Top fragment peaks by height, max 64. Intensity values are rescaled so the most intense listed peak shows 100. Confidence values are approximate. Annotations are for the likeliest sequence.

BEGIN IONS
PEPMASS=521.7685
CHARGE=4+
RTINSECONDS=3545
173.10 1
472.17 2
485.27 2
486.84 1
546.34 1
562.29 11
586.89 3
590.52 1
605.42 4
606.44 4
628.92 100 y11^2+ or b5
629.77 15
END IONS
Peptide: [Acetyl]-MRPDSPTMAAPAESLRRR - tentative

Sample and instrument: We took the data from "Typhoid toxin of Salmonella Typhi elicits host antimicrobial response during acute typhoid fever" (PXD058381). The sample was prepared from Homo sapiens. Experimental condition: material: blood plasma, immunodepleted of 14 abundant proteins. Digest: trypsin. Instrument = LTQ Orbitrap Elite; fragmentation = CID. MS2 resolution: low (0.5 m/z tolerance).